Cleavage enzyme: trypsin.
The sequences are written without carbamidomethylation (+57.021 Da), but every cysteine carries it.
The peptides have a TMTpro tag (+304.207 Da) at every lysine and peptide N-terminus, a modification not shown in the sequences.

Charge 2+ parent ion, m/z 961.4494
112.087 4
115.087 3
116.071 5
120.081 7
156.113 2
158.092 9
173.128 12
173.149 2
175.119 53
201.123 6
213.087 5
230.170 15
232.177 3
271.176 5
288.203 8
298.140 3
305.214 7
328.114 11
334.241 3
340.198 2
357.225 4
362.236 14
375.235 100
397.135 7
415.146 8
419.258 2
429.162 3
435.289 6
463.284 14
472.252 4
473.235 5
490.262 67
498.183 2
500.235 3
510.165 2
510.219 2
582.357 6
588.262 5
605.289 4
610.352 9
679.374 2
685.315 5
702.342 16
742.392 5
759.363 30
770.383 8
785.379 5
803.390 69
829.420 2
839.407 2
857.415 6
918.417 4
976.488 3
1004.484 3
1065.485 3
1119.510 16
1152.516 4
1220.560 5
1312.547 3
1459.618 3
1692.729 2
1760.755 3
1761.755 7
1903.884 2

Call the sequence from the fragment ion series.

Precursor (2+) at m/z 961.4494: neutral mass 1920.884 Da.

y series, C-terminal residue first, counted from water plus a proton (19.018):
y1 175.119: +156.101 = R
y2 288.203: +113.084 = L/I
y3 375.235: +87.032 = S
y4 490.262: +115.027 = D
y5 605.289: +115.027 = D
y6 702.342: +97.053 = P
y7 803.390: +101.048 = T
y8 918.417: +115.027 = D
y9 1065.485: +147.068 = F
y10 1152.516: +87.031 = S
y11 1312.547: +160.031 = C(+57.02)
y12 1459.618: +147.071 = F
From the end of the y ladder to the whole peptide (MH+): 462.27 = a gap that may be A + S, or G + T, after taking off the terminal +304.21 (this step gives no order)

b ions in order from the N-terminus, measured from a proton (1.007):
b1 362.236: +361.229 = G with the terminal +304.21
b2 463.284: +101.048 = T
b3 610.352: +147.068 = F
b4 770.383: +160.031 = C(+57.02)
b5 857.415: +87.032 = S
b6 1004.484: +147.069 = F
b7 1119.510: +115.026 = D
b8 1220.560: +101.050 = T

With a calculated mass of 1920.885 Da, GTFCSFDTPDDSIR is the matched peptide. Telling L from I takes more than these masses.

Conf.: very strong, 99%
Identified fragments: 375.24 y3, 803.39 y7, 490.26 y4, 175.12 y1, 1119.51 b7, 702.34 y6, 463.28 b2, 362.24 b1, 173.13 internal SI-CO, 328.11 internal PDD, 158.09 y1-NH3, 610.35 b3, 415.15 internal PDDS, 770.38 b4, 288.20 y2, 305.21 cleaved tag, 120.08 F immonium, 857.42 b5, 435.29 a2, 582.36 a3, 201.12 internal SI, 588.26 y5-NH3, 685.32 y6-NH3, 1220.56 b8, 271.18 y2-NH3, 785.38 y7-H2O, 473.24 y4-NH3, 213.09 internal PD, 742.39 a4, 918.42 y8, 1152.52 y10, 605.29 y5, 112.09 R-NH3 immonium, 472.25 y4-H2O, 357.23 y3-H2O, 1312.55 y11, 1065.49 y9, 334.24 a1, 1004.48 b6, 976.49 a6, 429.16 internal DTPD, 1459.62 y12, 510.17 internal CSFD, 829.42 a5, 839.41 b5-H2O